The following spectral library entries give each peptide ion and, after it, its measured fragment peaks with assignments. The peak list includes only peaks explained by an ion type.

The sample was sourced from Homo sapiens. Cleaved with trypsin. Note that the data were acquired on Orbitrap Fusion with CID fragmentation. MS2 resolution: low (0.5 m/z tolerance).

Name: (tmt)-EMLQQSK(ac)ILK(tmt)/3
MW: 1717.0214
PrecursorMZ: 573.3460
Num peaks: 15
376.34 49 y1
377.45 8 y1 iso1
386.85 4 y4(2+)
430.52 9 y5(2+) or b5(2+)
485.44 3 y6-18(2+)
489.33 52 y2
494.56 4 y6(2+)
550.00 87 b7-18(2+) or y7-17(2+)
559.03 28 b7(2+)
602.36 29 y3
615.61 100 b8(2+)
672.24 59 b9(2+)
772.42 4 y4
859.46 9 b5 or y5
1116.73 3 b7
Probability: 99%